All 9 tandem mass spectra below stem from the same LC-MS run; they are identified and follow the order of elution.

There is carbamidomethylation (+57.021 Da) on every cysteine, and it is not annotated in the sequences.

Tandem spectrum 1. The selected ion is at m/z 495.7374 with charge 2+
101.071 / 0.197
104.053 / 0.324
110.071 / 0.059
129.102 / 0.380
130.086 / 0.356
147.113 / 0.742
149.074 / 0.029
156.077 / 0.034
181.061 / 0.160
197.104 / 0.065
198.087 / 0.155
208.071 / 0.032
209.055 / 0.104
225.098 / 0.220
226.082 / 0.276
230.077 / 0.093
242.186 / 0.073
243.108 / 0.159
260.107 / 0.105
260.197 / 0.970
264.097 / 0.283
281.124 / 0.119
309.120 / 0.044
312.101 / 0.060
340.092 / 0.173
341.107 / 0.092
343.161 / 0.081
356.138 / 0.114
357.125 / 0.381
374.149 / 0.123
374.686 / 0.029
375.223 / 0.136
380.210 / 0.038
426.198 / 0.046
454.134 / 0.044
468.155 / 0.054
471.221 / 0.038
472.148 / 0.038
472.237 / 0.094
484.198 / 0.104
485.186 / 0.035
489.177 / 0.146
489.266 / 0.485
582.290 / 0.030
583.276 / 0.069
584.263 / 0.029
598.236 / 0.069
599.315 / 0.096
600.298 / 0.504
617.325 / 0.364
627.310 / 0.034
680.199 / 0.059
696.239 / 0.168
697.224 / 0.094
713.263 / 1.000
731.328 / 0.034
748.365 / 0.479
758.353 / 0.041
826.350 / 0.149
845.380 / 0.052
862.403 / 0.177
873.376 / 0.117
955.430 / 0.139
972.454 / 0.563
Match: QNMQNDIK
Estimated confidence: 99%
Monoisotopic mass: 989.4600 Da | Bonds covered: 7 of 7 | Residues the ladder does not order: none
Assignments: 713.26 -> b6-H2O, 260.20 -> y2, 147.11 -> y1, 600.30 -> y5-NH3, 489.27 -> y4, 748.37 -> y6, 357.13 -> b3-NH3, 129.10 -> y1-H2O, 617.33 -> y5, 130.09 -> y1-NH3, 104.05 -> immonium M, 226.08 -> b2-NH3, 225.10 -> b2-H2O, 101.07 -> a1, 862.40 -> y7, 243.11 -> b2, 826.35 -> b7-H2O, 489.18 -> internal MQND, 375.22 -> y3, 374.15 -> b3, 356.14 -> b3-H2O, 260.11 -> internal MQ, 484.20 -> b4-H2O, 599.32 -> y5-H2O, 472.24 -> y4-NH3, 230.08 -> internal ND, 343.16 -> internal NDI, 242.19 -> y2-H2O, 598.24 -> b5-H2O, 845.38 -> y7-NH3, 471.22 -> internal QNDI, 485.19 -> b4-NH3, 374.69 -> y6^2

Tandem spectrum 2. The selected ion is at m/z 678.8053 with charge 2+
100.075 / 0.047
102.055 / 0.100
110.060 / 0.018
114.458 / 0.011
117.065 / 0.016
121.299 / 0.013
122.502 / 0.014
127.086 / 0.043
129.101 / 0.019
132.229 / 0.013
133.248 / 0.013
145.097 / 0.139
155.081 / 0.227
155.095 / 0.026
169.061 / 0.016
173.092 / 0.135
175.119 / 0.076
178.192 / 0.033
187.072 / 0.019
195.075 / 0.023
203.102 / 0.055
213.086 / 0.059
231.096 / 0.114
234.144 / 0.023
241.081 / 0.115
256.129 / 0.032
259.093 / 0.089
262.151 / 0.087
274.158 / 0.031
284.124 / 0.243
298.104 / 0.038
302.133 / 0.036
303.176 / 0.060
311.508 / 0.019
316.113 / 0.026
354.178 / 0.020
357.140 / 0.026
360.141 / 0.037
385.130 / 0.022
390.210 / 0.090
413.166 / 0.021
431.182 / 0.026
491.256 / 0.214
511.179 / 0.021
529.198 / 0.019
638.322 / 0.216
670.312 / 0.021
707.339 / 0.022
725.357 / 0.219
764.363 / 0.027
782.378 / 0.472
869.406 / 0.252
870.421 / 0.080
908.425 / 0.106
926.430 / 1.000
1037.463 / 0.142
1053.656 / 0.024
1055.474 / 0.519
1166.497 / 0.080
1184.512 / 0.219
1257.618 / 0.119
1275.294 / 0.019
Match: ATEEGSGSFTQSR
Estimated confidence: 99%
Monoisotopic mass: 1355.5953 Da | Bonds covered: 11 of 12 | Residues the ladder does not order: A1-T2
Assignments: 926.43 -> y9, 1055.47 -> y10, 782.38 -> y7, 869.41 -> y8, 284.12 -> b3-H2O, 155.08 -> b2-H2O, 1184.51 -> y11, 725.36 -> y6, 638.32 -> y5, 491.26 -> y4, 1037.46 -> y10-H2O, 145.10 -> a2, 173.09 -> b2, 241.08 -> internal EE-H2O, 231.10 -> internal TE, 908.43 -> y9-H2O, 102.06 -> immonium E, 390.21 -> y3, 259.09 -> internal EE, 262.15 -> y2, 1166.50 -> y11-H2O, 175.12 -> y1, 213.09 -> internal TE-H2O, 203.10 -> internal TE-CO, 298.10 -> internal EEG-H2O, 360.14 -> internal TEE, 302.13 -> b3, 764.36 -> y7-H2O, 316.11 -> internal EEG, 707.34 -> y6-H2O, 413.17 -> b4-H2O, 354.18 -> y6-H2O^2, 187.07 -> internal EG, 169.06 -> internal EG-H2O

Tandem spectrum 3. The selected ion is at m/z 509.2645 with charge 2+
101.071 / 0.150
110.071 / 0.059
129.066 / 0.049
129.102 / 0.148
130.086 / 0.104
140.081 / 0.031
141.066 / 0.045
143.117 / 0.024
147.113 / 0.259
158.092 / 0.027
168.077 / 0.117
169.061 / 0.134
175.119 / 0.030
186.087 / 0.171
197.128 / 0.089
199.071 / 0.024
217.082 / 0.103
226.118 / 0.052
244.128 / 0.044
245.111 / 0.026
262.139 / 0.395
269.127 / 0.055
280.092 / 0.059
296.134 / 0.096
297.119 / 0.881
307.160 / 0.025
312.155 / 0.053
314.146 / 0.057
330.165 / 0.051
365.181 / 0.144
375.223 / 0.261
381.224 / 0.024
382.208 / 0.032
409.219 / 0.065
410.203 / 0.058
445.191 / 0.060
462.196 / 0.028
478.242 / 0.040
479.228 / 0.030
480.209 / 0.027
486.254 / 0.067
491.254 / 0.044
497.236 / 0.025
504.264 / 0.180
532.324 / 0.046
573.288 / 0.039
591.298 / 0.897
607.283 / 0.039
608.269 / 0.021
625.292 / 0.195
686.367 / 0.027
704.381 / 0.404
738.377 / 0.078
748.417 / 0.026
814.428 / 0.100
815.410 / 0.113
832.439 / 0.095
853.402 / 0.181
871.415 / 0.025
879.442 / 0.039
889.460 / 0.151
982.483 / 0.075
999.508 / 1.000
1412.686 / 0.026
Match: QGQLSELDK
Estimated confidence: 99%
Monoisotopic mass: 1016.5138 Da | Bonds covered: 8 of 8 | Residues the ladder does not order: none
Assignments: 591.30 -> y5, 297.12 -> b3-NH3, 704.38 -> y6, 262.14 -> y2, 375.22 -> y3, 147.11 -> y1, 625.29 -> b6-H2O, 853.40 -> b8-H2O, 504.26 -> y4, 186.09 -> b2, 889.46 -> y8, 101.07 -> a1, 129.10 -> y1-H2O, 169.06 -> b2-NH3, 168.08 -> b2-H2O, 815.41 -> y7-NH3, 130.09 -> y1-NH3, 217.08 -> internal SE, 814.43 -> y7-H2O, 296.13 -> b3-H2O, 832.44 -> y7, 738.38 -> b7-H2O, 486.25 -> y4-H2O, 409.22 -> b4-H2O, 445.19 -> internal SELD, 410.20 -> b4-NH3, 314.15 -> b3, 312.16 -> internal LSE-H2O, 330.17 -> internal LSE, 244.13 -> y2-H2O, 573.29 -> y5-H2O, 158.09 -> a2, 686.37 -> y6-H2O, 245.11 -> y2-NH3, 497.24 -> b5-NH3, 871.42 -> b8, 199.07 -> internal SE-H2O

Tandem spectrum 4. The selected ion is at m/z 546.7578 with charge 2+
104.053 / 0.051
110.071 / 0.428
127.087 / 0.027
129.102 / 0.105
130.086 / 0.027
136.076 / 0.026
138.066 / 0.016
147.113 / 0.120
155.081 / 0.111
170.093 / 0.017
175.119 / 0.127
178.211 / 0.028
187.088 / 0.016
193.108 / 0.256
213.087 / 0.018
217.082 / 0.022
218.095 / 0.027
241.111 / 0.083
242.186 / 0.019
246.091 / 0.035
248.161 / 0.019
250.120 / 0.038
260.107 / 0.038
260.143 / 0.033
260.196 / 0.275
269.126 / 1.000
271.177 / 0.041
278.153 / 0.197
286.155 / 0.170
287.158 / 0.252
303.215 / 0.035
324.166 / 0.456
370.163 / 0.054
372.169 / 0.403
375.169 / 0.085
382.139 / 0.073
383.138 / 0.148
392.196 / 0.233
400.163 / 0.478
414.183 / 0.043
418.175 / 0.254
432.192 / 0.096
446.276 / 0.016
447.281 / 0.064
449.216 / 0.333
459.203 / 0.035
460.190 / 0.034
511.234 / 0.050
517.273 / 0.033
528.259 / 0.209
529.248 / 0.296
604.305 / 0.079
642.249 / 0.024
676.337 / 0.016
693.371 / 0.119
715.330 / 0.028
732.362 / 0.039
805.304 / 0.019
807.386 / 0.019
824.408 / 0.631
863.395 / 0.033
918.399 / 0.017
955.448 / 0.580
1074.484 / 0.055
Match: HMMQNYLR
Estimated confidence: 99%
Monoisotopic mass: 1091.5005 Da | Bonds covered: 6 of 7 | Residues the ladder does not order: Q4-N5
Assignments: 824.41 -> y6, 955.45 -> y7, 110.07 -> immonium H, 175.12 -> y1, 693.37 -> y5, 241.11 -> a2, 382.14 -> b3-H2O, 104.05 -> immonium M, 271.18 -> y2-NH3, 136.08 -> immonium Y, 642.25 -> b5, 805.30 -> b6, 807.39 -> y6-NH3, 918.40 -> b7, 676.34 -> y5-NH3

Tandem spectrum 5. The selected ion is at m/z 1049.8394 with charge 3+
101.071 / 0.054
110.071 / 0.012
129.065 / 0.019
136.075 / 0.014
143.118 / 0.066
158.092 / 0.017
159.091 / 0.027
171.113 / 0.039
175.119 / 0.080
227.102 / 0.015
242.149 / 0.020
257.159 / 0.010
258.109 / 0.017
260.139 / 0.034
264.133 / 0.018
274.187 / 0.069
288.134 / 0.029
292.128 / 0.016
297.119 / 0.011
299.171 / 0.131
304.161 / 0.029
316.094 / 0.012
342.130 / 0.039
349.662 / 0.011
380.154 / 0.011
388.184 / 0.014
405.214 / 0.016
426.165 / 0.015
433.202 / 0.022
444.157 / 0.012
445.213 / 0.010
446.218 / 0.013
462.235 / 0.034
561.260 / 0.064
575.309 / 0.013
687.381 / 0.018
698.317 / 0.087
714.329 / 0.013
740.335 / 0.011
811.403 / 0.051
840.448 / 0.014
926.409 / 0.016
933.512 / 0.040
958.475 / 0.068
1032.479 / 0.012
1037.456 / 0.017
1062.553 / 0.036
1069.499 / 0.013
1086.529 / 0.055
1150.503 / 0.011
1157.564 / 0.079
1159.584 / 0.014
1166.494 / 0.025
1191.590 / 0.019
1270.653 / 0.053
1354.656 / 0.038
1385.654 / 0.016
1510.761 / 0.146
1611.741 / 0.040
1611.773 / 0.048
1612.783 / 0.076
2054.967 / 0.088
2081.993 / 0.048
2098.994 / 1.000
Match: GIQYLQEQGM[Oxidation]LGTTPEDIAQFLHQEER
Estimated confidence: 99%
Monoisotopic mass: 3146.4979 Da | Bonds covered: 15 of 26 | Residues the ladder does not order: G1-I2, Q6-T14, P15-D17
Assignments: 299.17 -> b3, 698.32 -> y5, 175.12 -> y1, 1157.56 -> y9, 1612.78 -> y13 M+1, 958.48 -> y7, 143.12 -> a2, 561.26 -> y4, 1086.53 -> y8, 101.07 -> immonium Q, 1270.65 -> y10, 811.40 -> y6, 1611.77 -> y13, 171.11 -> b2, 342.13 -> internal PED, 462.24 -> b4, 304.16 -> y2, 433.20 -> y3, 158.09 -> y1-NH3, 405.21 -> internal IQY, 136.08 -> immonium Y, 1069.50 -> y8-NH3, 575.31 -> b5, 110.07 -> immonium H, 349.66 -> y5^2, 445.21 -> b4-NH3

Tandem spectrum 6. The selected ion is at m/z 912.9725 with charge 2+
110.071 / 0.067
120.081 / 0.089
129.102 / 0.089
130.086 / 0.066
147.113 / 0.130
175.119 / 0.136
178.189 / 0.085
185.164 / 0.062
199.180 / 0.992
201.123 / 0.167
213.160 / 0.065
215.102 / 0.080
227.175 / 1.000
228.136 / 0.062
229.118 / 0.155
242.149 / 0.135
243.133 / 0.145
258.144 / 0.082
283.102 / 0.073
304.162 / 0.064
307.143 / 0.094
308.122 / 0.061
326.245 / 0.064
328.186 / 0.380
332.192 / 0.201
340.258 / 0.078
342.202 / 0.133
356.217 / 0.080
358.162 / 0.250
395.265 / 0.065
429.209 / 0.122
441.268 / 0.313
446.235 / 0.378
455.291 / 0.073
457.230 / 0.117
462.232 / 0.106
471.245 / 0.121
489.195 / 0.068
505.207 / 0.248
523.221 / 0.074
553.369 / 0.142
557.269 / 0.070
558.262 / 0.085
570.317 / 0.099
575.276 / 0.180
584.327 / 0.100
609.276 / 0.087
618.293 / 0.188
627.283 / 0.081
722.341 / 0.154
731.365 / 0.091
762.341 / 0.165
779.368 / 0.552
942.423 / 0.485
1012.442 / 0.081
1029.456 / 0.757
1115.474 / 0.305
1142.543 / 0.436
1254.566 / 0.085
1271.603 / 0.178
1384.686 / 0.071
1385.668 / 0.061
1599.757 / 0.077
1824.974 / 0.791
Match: LLVDLELSYGFENGQK
Estimated confidence: 99%
Monoisotopic mass: 1823.9305 Da | Bonds covered: 13 of 15 | Residues the ladder does not order: G14-Q15
Assignments: 227.18 -> b2, 199.18 -> a2, 1029.46 -> y9, 779.37 -> y7, 942.42 -> y8, 1142.54 -> y10, 328.19 -> internal LVD, 446.24 -> y4, 441.27 -> b4, 358.16 -> internal DLE, 332.19 -> y3, 575.28 -> y5, 1271.60 -> y11, 201.12 -> internal LS, 762.34 -> y7-NH3, 229.12 -> internal DL, 722.34 -> y6, 243.13 -> internal LE, 147.11 -> y1, 429.21 -> y4-NH3, 471.25 -> internal DLEL, 457.23 -> internal VDLE, 120.08 -> immonium F, 129.10 -> y1-H2O, 1254.57 -> y11-NH3, 258.14 -> y2-NH3, 1012.44 -> y9-NH3, 627.28 -> y11-H2O^2, 215.10 -> internal VD, 356.22 -> internal LEL, 1384.69 -> y12, 557.27 -> y5-H2O, 130.09 -> y1-NH3, 213.16 -> internal LV, 326.25 -> b3, 185.16 -> internal LV-CO, 308.12 -> internal SYG

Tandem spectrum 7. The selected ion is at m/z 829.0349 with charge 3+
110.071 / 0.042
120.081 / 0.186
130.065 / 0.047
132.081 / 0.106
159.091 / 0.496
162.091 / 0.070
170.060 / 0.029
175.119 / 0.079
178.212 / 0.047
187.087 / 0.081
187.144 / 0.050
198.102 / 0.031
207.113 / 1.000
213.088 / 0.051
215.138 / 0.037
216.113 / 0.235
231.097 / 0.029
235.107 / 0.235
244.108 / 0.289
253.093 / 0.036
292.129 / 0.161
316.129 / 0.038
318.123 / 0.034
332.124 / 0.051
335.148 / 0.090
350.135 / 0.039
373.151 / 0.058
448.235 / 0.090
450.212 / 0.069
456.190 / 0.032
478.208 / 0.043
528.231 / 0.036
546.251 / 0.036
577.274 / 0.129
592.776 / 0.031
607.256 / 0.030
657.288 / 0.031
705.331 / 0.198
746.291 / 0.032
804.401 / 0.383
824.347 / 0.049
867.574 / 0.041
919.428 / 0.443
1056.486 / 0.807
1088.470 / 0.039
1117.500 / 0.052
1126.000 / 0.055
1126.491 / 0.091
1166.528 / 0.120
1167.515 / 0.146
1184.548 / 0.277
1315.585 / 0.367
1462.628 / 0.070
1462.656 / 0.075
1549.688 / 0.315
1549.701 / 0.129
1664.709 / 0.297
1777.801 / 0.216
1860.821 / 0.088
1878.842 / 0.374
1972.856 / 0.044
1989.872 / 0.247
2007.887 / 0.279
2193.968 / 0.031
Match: SFGWETLDSFMQHDVQELCR
Estimated confidence: 99%
Monoisotopic mass: 2484.0838 Da | Bonds covered: 18 of 19 | Residues the ladder does not order: S1-F2
Assignments: 207.11 -> a2, 1056.49 -> y8, 159.09 -> immonium W, 919.43 -> y7, 804.40 -> y6, 1878.84 -> y15, 1315.59 -> y10, 1549.69 -> y12, 1664.71 -> y13, 244.11 -> internal GW, 2007.89 -> y16, 1184.55 -> y9, 1989.87 -> y16-H2O, 235.11 -> b2, 216.11 -> internal GW-CO, 1777.80 -> y14, 705.33 -> y5, 120.08 -> immonium F, 292.13 -> b3, 1167.52 -> y9-NH3, 577.27 -> y4, 1166.53 -> y9-H2O, 448.24 -> y3, 335.15 -> y2, 1860.82 -> y15-H2O, 175.12 -> y1, 1462.66 -> y11, 450.21 -> a4, 373.15 -> internal GWE, 1126.00 -> y18^2, 332.12 -> internal DSF-H2O, 213.09 -> internal ET-H2O, 187.14 -> internal TL-CO, 824.35 -> y13-NH3^2, 478.21 -> b4, 110.07 -> immonium H, 350.14 -> internal DSF, 316.13 -> internal WE, 215.14 -> internal TL, 253.09 -> internal HD, 318.12 -> y2-NH3, 2193.97 -> y17, 592.78 -> y9^2, 607.26 -> b5, 231.10 -> internal ET

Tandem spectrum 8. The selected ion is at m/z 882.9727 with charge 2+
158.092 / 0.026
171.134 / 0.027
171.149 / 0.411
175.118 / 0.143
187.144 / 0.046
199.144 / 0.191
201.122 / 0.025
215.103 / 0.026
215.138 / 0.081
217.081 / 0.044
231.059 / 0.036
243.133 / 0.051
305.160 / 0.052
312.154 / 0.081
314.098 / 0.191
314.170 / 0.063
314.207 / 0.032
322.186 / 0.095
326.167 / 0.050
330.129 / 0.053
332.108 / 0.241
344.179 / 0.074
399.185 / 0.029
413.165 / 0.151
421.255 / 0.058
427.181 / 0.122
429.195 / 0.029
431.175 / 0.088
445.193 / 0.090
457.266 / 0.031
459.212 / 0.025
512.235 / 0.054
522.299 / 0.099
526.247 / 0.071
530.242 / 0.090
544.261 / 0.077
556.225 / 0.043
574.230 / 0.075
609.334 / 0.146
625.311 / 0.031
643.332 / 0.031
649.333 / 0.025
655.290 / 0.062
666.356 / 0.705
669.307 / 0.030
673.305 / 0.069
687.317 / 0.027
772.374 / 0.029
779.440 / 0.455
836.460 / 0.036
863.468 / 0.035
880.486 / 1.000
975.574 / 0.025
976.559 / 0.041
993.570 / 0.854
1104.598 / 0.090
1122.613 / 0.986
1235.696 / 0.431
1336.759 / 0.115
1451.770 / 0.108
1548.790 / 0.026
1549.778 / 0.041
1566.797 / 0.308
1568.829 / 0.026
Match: VVDDTLELTLGSTVFR
Estimated confidence: 99%
Monoisotopic mass: 1763.9305 Da | Bonds covered: 14 of 15 | Residues the ladder does not order: none
Assignments: 880.49 -> y8, 1122.61 -> y10, 993.57 -> y9, 666.36 -> y6, 779.44 -> y7, 1235.70 -> y11, 171.15 -> a2, 1566.80 -> y14, 332.11 -> internal DDT, 199.14 -> b2, 314.10 -> internal DDT-H2O, 609.33 -> y5, 175.12 -> y1, 1451.77 -> y13, 522.30 -> y4, 322.19 -> y2, 1104.60 -> y10-H2O, 530.24 -> b5, 445.19 -> internal DDTL, 431.18 -> internal VDDT, 215.14 -> internal TL, 344.18 -> internal TLE, 314.17 -> b3, 421.26 -> y3, 512.24 -> b5-H2O, 330.13 -> internal VDD, 305.16 -> y2-NH3, 243.13 -> internal LE, 326.17 -> internal TLE-H2O, 187.14 -> internal TL-CO, 217.08 -> internal DT, 1549.78 -> y14-NH3, 231.06 -> internal DD, 457.27 -> internal TLEL, 643.33 -> b6, 429.20 -> b4, 772.37 -> b7, 215.10 -> internal VD, 1548.79 -> y14-H2O, 158.09 -> y1-NH3, 201.12 -> internal TV, 649.33 -> y6-NH3

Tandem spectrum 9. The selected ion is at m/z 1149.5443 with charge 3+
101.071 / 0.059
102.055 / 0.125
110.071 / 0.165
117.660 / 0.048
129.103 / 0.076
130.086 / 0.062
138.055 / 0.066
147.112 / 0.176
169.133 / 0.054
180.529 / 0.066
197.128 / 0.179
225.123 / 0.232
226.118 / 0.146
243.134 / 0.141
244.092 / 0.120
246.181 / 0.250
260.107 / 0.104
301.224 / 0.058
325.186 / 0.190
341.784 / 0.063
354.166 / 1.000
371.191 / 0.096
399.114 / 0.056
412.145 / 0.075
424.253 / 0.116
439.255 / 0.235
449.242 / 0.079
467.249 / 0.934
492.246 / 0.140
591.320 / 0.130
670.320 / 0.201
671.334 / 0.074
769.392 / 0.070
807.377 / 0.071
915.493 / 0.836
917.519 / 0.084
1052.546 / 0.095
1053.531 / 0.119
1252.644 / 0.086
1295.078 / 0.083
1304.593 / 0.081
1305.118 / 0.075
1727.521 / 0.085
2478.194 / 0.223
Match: [Gln->pyro-Glu]-QLELMQDQGALEQLCHSVMEAHPQVVMDVK
Estimated confidence: 90%
Monoisotopic mass: 3445.6139 Da | Bonds covered: 11 of 29 | Residues the ladder does not order: Q1-L2, M5-Q8, G9-M19, E20-A21, P23-V25, M27-D28
Assignments: 354.17 -> b3, 467.25 -> b4, 915.49 -> y8, 246.18 -> y2, 439.26 -> a4, 225.12 -> b2, 2478.19 -> y22, 670.32 -> internal PQVVMD, 325.19 -> internal PQV, 197.13 -> a2, 147.11 -> y1, 110.07 -> immonium H, 226.12 -> internal PQ, 243.13 -> internal LE, 492.25 -> y4, 591.32 -> y5, 102.06 -> immonium E, 244.09 -> internal QD, 424.25 -> internal PQVV, 260.11 -> internal MQ, 371.19 -> internal LEQ, 1052.55 -> y9, 1252.64 -> y11, 449.24 -> b4-H2O, 129.10 -> y1-H2O, 130.09 -> y1-NH3, 101.07 -> immonium Q

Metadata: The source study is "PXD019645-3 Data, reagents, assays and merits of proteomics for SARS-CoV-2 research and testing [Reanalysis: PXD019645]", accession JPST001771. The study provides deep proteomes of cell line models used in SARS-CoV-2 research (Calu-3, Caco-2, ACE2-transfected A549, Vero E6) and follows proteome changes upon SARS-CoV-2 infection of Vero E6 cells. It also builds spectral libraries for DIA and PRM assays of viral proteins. Cell lysates digested, peptides fractionated into many fractions (possibly stable isotope labelled), analysed by LC-MS/MS on an Orbitrap Fusion Lumos; reanalysed with MaxQuant. The sample: material: cells. Digestion was done with trypsin. For these measurements the instrument was Orbitrap Fusion Lumos.